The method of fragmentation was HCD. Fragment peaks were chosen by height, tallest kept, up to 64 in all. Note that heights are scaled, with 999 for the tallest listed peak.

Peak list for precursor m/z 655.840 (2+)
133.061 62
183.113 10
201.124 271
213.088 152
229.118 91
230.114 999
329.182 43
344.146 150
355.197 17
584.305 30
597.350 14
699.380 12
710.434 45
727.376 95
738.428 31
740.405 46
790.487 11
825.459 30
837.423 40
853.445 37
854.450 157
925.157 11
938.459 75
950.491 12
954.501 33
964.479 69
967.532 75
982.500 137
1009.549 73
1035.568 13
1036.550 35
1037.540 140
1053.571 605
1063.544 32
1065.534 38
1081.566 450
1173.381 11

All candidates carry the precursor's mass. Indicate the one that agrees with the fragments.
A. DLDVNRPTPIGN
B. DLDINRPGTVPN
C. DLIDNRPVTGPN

DLDINRPGTVPN, listed as B. How many b and y ions does each candidate match? 4 for A, 12 for B and 8 for C.

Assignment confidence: near certain
Matched peaks:
y1	133.061
a2	201.124
y2-NH3	213.088
b2	229.118
y2	230.114
y3	329.182
b3	344.146
internal PGTV	355.197
y6	584.305
a6	699.380
b6	727.376
y7	740.405
y8-NH3	837.423
y8	854.450
a9	954.501
b9-H2O	964.479
y9	967.532
b9	982.500
a10	1053.571
y10-NH3	1065.534
b10	1081.566